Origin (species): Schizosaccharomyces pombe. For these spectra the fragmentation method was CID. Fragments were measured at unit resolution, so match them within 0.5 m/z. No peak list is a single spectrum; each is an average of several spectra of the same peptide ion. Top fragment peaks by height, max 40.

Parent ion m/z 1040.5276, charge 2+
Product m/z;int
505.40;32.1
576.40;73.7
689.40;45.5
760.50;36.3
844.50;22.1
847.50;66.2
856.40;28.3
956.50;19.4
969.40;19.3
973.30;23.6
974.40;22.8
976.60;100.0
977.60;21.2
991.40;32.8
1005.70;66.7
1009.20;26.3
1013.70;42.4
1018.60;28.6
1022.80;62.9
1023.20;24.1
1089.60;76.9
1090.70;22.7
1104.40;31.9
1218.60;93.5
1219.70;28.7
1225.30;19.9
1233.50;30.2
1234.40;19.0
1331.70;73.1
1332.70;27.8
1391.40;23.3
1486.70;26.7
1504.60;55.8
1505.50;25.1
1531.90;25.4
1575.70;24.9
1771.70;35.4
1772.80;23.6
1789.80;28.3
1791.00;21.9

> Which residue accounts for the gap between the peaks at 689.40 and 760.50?
Delta = 71.10; match: alanine (A) (residue mass 71.04).

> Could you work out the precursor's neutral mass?
First m/z − 1.00728, then × 2: 2079.041 Da.

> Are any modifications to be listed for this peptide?
Yes, report oxidation on M5.

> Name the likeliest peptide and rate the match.
1. NAESM[Oxidation]SLLEIESAIATLGSK: confident, 99%

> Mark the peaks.
505.40 (y5), 576.40 (y6), 689.40 (y7), 760.50 (y8), 844.50 (b8-H2O), 847.50 (y9), 973.30 (b9-H2O), 976.60 (y10), 977.60 (y10 M+1), 991.40 (b9), 1089.60 (y11), 1090.70 (y11 M+1), 1104.40 (b10), 1218.60 (y12), 1219.70 (y12 M+1), 1233.50 (b11), 1234.40 (b11 M+1), 1331.70 (y13), 1332.70 (y13 M+1), 1391.40 (b13), 1486.70 (b14-H2O), 1504.60 (b14), 1505.50 (b14 M+1), 1531.90 (y15), 1575.70 (b15), 1789.80 (b17), 1791.00 (b17 M+1)